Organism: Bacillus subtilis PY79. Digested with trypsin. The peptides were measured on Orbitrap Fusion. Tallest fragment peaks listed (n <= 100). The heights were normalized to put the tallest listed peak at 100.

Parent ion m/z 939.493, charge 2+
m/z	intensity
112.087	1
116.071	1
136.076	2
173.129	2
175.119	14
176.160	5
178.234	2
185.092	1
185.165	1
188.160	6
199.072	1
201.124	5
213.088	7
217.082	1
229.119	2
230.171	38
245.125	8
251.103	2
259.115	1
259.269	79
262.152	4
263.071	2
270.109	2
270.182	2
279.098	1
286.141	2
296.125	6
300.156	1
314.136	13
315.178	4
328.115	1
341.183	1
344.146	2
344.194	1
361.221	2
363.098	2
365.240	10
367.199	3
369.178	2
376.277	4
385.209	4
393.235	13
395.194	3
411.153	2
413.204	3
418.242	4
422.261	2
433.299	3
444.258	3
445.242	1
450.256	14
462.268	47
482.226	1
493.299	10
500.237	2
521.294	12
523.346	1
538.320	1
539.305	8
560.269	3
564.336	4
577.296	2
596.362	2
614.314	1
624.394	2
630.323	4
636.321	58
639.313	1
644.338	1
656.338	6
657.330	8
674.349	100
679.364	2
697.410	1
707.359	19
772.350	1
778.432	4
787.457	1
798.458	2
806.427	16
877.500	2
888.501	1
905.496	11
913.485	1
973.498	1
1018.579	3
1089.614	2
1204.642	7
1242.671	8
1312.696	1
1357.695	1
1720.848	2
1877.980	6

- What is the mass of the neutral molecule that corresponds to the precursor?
  By the relation M = (m/z − 1.00728) × 2, M is 1876.971 Da.

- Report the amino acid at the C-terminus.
  Arginine, symbol R.

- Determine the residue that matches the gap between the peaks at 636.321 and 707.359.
  A gap of 71.038 fits alanine (A), residue mass 71.037.

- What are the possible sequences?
  [TMT6plex]-YGAN[Deamidated]AVVIADPDTVSR 0.99

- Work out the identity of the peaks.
  y1 = 175.119 | y2 = 262.152 | y3 = 361.221 | y4 = 462.268 | y5 = 577.296 | y6 = 674.349 | y9 = 973.498 | y12 = 1242.671 | y13 = 1357.695 | b1 = 393.235 | b2 = 450.256 | b3 = 521.294 | b4 = 636.321 | b5 = 707.359 | b6 = 806.427 | b7 = 905.496 | b8 = 1018.579 | b9 = 1089.614 | b10 = 1204.642 | y2-NH3 = 245.125 | y3-NH3 = 344.194 | y4-H2O = 444.258 | y4-NH3 = 445.242 | y5-NH3 = 560.269 | y6-H2O = 656.338 | y7-NH3 = 772.350 | a1 = 365.240 | a2 = 422.261 | a3 = 493.299 | a5 = 679.364 | a6 = 778.432 | a7 = 877.500 | precursor = 1877.980 | int. TV-CO = 173.129 | int. DP-CO = 185.092 | int. DT-H2O = 199.072 | int. TV = 201.124 | int. DP = 213.088 | int. DT = 217.082 | int. AVV = 270.182 | int. N[Deamidated]AV = 286.141 | int. PDT-H2O = 296.125 | int. IAD = 300.156 | int. PDT = 314.136 | int. DPD = 328.115 | int. N[Deamidated]AVV = 385.209 | int. PDTV = 413.204 | int. PDTVS = 500.237 | imm. R-NH3 = 112.087 | imm. Y = 136.076 | tag ion = 230.171

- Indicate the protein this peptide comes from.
  Probable spore germination lipoprotein YlaJ (ylaJ, O07634), residues 116 to 131.